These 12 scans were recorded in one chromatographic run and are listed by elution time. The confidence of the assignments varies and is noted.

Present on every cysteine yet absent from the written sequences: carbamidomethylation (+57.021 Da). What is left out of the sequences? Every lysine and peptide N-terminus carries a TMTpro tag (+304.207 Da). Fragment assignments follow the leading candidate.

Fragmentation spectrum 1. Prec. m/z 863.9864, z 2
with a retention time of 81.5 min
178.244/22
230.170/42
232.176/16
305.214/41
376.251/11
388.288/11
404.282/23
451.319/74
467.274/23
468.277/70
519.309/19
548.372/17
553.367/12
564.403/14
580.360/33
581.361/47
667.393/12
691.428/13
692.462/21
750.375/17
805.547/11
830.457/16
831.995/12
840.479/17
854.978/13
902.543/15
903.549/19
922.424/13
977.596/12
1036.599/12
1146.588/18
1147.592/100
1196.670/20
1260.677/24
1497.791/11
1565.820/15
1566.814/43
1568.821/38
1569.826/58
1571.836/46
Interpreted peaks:
- 451.319: y1
- 564.403: y2
- 692.462: y4
- 805.547: y5
- 977.596: y7
- 404.282: b1
- 519.309: b2
- 750.375: b4
- 922.424: b6
- 854.978: prec-18^2
- 305.214: intact tag
Possible peptides: {"VDCAN(deam)GIGALK": 0.85, "none of these": 0.15}
Chemical formula: C62[13C]14H129N15[15N]4O23S
Protein: Phosphoacetylglucosamine mutase (PGM3, O95394)

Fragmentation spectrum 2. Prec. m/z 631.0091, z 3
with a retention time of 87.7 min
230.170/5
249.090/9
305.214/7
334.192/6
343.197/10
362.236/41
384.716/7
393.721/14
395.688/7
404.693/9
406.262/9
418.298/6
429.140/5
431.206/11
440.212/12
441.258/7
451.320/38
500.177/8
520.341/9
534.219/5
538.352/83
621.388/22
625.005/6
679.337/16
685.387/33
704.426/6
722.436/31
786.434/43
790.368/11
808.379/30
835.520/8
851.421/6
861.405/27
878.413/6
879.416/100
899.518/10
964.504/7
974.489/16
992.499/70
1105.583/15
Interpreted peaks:
- 451.320: y1
- 538.352: y2
- 685.387: y3
- 343.197: y3^2
- 786.434: y4
- 393.721: y4^2
- 899.518: y5
- 362.236: b1
- 679.337: b3
- 808.379: b4
- 879.416: b5
- 992.499: b6
- 1105.583: b7
- 520.341: y2-18
- 621.388: y3-64
- 334.192: y3-18^2
- 722.436: y4-64
- 384.716: y4-18^2
- 835.520: y5-64
- 441.258: y5-18^2
- 790.368: b4-18
- 861.405: b5-18
- 974.489: b6-18
- 851.421: a5
- 964.504: a6
- 625.005: prec-18^3
- 249.090: int(TM(ox))
- 305.214: intact tag
Possible peptides: {"GW(ox)DEALLTM(ox)SK": 0.75, "none of these": 0.25}

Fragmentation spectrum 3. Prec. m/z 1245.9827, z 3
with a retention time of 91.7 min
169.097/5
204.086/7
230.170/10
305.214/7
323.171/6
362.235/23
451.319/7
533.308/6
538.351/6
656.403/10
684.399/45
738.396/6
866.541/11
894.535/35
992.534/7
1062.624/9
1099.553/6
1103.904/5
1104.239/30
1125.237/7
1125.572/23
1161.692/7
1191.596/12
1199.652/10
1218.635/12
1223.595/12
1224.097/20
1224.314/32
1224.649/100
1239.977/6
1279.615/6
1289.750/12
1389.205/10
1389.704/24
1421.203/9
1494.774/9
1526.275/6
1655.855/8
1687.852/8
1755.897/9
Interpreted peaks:
- 451.319: y1
- 538.351: y2
- 992.534: y6
- 1218.635: y8
- 738.396: y10^2
- 1223.595: y19^2
- 1421.203: y23^2
- 1526.275: y25^2
- 1125.237: y28^3
- 362.235: b1
- 684.399: b4
- 894.535: b6
- 1062.624: b8
- 1161.692: b9
- 1289.750: b10
- 1191.596: y19-64^2
- 1389.205: y23-64^2
- 656.403: a4
- 866.541: a6
- 1224.314: prec-64^3
- 1239.977: prec-17^3
- 323.171: int(PPQ)
- 533.308: int(PPQPL)
- 305.214: intact tag
- 1125.572: y28^3 iso1
- 1224.097: y19^2 iso1
- 1224.649: prec-64^3 iso1
- 1389.704: y23-64^2 iso1
Possible peptides: {"GPPQPLPAVQPSGPINM(ox)EETRPEGSYFSK with an M+1 precursor": 0.85, "none of these": 0.15}
Chemical formula: C154[13C]14H262N38[15N]4O51S
Protein: PALM2-AKAP2 fusion protein (PALM2AKAP2, Q9Y2D5)

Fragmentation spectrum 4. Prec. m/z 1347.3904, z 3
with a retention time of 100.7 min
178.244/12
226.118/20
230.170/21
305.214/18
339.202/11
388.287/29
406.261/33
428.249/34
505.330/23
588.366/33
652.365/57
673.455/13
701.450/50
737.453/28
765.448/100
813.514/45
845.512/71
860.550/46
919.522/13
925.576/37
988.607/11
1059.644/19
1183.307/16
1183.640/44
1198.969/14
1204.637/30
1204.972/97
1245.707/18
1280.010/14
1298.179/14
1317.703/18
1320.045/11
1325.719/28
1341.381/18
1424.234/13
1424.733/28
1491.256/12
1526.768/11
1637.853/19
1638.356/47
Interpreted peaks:
- 428.249: y4
- 860.550: y5
- 988.607: y6
- 1059.644: y7
- 1245.707: y9
- 1637.853: y24^2
- 406.261: b1
- 505.330: b2
- 652.365: b3
- 765.448: b4
- 919.522: b6
- 845.512: b10^2
- 1298.179: b17^2
- 588.366: b3-64
- 701.450: b4-64
- 737.453: a4
- 1325.719: prec-64^3
- 1341.381: prec-17^3
- 226.118: int(PQ)
- 339.202: int(PQL)
- 925.576: int(PGPQLK)
- 305.214: intact tag
- 1638.356: y24^2 iso1
Possible peptides: {"TVM(ox)IPGPQLKPEEEYEEAQGEAQKPQLA with an M+1 precursor": 0.90}
Chemical formula: C160[13C]21H291N37[15N]6O57S
Protein: Large ribosomal subunit protein mL45 (MRPL45, Q9BRJ2)

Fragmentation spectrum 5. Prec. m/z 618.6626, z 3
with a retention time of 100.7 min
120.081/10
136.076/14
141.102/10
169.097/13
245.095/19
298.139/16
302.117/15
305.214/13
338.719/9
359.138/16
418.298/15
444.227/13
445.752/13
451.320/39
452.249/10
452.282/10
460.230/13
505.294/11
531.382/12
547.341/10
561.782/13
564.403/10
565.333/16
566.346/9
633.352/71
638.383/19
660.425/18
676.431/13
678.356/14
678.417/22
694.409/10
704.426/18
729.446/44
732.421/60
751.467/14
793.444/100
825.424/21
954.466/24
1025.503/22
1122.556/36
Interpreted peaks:
- 678.356: y5
- 825.424: y6
- 954.466: y7
- 1025.503: y8
- 1122.556: y9
- 561.782: y9^2
- 505.294: b2
- 633.352: b4
- 732.421: b5
- 460.230: y3-18
- 704.426: a5
- 298.139: int(PAE)
- 120.081: imm. F
- 305.214: intact tag
Possible peptides: {"AEAGVPAEFSIW(ox)TR": 0.70, "none of these": 0.30}

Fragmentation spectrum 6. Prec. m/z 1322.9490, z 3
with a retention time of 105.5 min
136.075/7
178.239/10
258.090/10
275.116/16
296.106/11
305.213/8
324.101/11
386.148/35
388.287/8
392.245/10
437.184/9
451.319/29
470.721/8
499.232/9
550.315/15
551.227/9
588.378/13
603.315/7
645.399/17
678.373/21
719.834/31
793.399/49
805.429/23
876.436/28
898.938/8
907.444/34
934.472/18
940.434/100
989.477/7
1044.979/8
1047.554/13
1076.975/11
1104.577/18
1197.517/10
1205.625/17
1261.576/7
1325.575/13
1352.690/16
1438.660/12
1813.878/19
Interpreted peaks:
- 451.319: y1
- 588.378: y2
- 645.399: y3
- 805.429: y4
- 934.472: y5
- 1047.554: y6
- 1104.577: y7
- 1205.625: y8
- 603.315: y8^2
- 1352.690: y9
- 1813.878: y13
- 907.444: y13^2
- 392.245: b1
- 550.315: b3
- 678.373: b4
- 793.399: b5
- 940.434: b6
- 1197.517: b8
- 1325.575: b9
- 1438.660: b10
- 898.938: y13-17^2
- 876.436: b6-64
- 1261.576: b9-64
- 258.090: int(PC)
- 296.106: int(CY-28)
- 324.101: int(CY)
- 386.148: int(PCQ)
- 437.184: int(ICY)
- 499.232: int(PCQI)
- 551.227: int(CYLN)
- 136.075: imm. Y
- 305.213: intact tag
Possible peptides: {"SSAQDM(ox)PCQICYLNYPNSYFTGLECGHK with an M+2 precursor": 0.98}
Chemical formula: C159[13C]14H260N40[15N]4O54S4
Protein: E3 ubiquitin-protein ligase ARIH1 (ARIH1, Q9Y4X5)

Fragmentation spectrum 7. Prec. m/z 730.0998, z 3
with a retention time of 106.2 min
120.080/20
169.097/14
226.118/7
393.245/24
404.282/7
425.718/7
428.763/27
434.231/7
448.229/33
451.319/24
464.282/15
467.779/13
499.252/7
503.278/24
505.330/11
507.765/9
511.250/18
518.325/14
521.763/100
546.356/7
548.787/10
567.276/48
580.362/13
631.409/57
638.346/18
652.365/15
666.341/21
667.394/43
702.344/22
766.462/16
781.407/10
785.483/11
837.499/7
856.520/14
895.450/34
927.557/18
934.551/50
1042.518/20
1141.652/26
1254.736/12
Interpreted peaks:
- 451.319: y1
- 580.362: y2
- 667.394: y3
- 766.462: y4
- 837.499: y5
- 934.551: y6
- 467.779: y6^2
- 404.282: b1
- 518.325: b2
- 631.409: b3
- 785.483: b5
- 856.520: b6
- 927.557: b7
- 1141.652: b9
- 1254.736: b10
- 226.118: int(PGA)
- 511.250: int(PGAAVD)
Possible peptides: {"VNLPGAAVDLPAVSEK": 0.99}
Chemical formula: C86[13C]14H168N20[15N]4O29
Protein: Pyruvate kinase PKM (PKM, P14618)

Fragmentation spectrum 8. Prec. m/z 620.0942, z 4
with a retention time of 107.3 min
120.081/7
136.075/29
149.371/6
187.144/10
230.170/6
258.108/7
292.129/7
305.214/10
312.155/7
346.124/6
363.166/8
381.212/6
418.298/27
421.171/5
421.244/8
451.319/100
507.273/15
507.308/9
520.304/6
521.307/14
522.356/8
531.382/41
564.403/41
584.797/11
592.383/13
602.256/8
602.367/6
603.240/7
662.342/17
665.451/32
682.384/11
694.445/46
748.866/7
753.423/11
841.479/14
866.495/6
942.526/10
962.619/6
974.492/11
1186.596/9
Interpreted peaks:
- 451.319: y1
- 564.403: y2
- 665.451: y3
- 962.619: y6
- 418.298: b1
- 531.382: b2
- 694.445: b3
- 841.479: b4
- 942.526: b5
- 1186.596: b7
- 346.124: int(TDE)
- 136.075: imm. Y
- 305.214: intact tag
Possible peptides: {"ILYM(ox)TDEVNDPSLTIK with an M+1 precursor": 0.99}
Chemical formula: C98[13C]14H184N20[15N]4O35S
Protein: Cytochrome c oxidase subunit 2 (MT-CO2, P00403)

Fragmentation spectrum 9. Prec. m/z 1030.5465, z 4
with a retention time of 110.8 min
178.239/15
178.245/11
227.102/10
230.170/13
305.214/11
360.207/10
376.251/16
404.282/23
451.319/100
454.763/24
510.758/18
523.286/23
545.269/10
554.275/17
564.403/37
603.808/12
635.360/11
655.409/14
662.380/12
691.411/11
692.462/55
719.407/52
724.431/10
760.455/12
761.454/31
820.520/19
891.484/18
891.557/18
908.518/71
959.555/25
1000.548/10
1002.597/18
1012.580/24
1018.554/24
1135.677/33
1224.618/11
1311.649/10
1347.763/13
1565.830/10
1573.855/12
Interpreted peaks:
- 451.319: y1
- 564.403: y2
- 724.431: y3
- 908.518: y5
- 454.763: y5^2
- 1347.763: y9
- 1573.855: y11
- 376.251: b1
- 523.286: b2
- 719.407: b4
- 1018.554: b7
- 891.484: y5-17
- 655.409: b4-64
- 1000.548: b7-18
- 691.411: a4
- 227.102: int(PE)
- 305.214: intact tag
Possible peptides: {"AM(ox)PVPTTPEFQSPVTTDQPISPEPITQPSCIK with an M+1 precursor": 0.90}
Chemical formula: C170[13C]14H295N39[15N]4O58S2
Protein: Mediator of DNA damage checkpoint protein 1 (MDC1, Q14676)

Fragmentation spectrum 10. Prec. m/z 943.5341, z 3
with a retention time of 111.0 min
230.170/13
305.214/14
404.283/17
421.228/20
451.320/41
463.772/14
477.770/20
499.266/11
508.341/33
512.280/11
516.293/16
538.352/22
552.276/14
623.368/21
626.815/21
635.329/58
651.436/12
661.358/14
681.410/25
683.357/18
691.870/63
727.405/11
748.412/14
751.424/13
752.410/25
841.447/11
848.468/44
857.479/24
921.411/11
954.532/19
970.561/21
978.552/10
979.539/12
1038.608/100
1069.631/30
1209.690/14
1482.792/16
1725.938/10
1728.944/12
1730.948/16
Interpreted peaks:
- 451.320: y1
- 508.341: y2
- 623.368: y3
- 752.410: y4
- 979.539: y6
- 727.405: b4
- 841.447: b5
- 421.228: b5^2
- 954.532: b6
- 477.770: b6^2
- 635.329: b9^2
- 691.870: b10^2
- 748.412: b11^2
- 848.468: y5-17
- 512.280: b7-18^2
- 626.815: b9-17^2
- 683.357: b10-17^2
- 305.214: intact tag
Possible peptides: {"GHLDNISNNLLIGAINIEN(deam)GK": 0.95}
Chemical formula: C111[13C]14H208N30[15N]4O39
Protein: Aconitate hydratase, mitochondrial (ACO2, Q99798)

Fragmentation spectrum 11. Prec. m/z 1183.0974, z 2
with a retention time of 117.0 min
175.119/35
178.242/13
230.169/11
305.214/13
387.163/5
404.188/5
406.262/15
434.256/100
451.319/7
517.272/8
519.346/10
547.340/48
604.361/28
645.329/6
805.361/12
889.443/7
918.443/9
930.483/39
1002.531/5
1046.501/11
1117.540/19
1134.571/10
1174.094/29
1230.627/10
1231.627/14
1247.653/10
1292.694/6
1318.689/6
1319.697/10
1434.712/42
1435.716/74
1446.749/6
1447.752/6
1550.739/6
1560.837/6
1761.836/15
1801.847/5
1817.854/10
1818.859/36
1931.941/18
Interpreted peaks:
- 175.119: y1
- 404.188: y3
- 517.272: y4
- 645.329: y5
- 805.361: y6
- 918.443: y7
- 1046.501: y8
- 1117.540: y9
- 1230.627: y10
- 1434.712: y12
- 1817.854: y16
- 434.256: b1
- 547.340: b2
- 604.361: b3
- 930.483: b6
- 1134.571: b8
- 1247.653: b9
- 1318.689: b10
- 1446.749: b11
- 387.163: y3-17
- 406.262: a1
- 519.346: a2
- 1174.094: prec-17^2
- 305.214: intact tag
- 1231.627: y10 iso1
- 1319.697: b10 iso1
- 1435.716: y12 iso1
- 1447.752: b11 iso1
- 1818.859: y16 iso1
Possible peptides: {"EIGPNDGFLAQLCQLNDR with an M+1 precursor": 0.90}
Chemical formula: C95[13C]7H163N27[15N]2O33S
Protein: Dual specificity protein phosphatase 3 (DUSP3, P51452)

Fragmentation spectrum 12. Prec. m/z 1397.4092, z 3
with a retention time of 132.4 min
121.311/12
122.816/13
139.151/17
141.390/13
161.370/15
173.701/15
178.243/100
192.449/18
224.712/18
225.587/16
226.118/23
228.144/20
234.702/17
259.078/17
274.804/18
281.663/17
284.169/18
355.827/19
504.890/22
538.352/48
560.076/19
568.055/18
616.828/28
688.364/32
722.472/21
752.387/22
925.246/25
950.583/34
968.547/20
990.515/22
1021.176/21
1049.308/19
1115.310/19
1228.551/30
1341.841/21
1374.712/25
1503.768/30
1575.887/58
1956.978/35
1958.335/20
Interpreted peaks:
- 538.352: y2
- 722.472: y4
- 950.583: y6
- 1575.887: y12
- 990.515: b7
- 1374.712: b11
- 1503.768: b12
Possible peptides: {"LGGDNTQLEAAEWLGLLGDEQVPQAESILDALSK with an M+1 precursor": 0.60, "none of these": 0.40}

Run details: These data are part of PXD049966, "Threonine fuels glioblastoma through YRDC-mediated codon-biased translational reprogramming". The analysed material came from Homo sapiens. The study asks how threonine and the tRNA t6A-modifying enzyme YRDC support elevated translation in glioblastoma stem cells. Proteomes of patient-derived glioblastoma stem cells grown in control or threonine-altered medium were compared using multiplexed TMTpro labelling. Conditions of this sample: strain: GSC456; material: glioblastoma stem cells; health: glioblastoma; fraction: 04. Peptides were generated by digestion with trypsin. Instrument and fragmentation method: Orbitrap Fusion Lumos, HCD.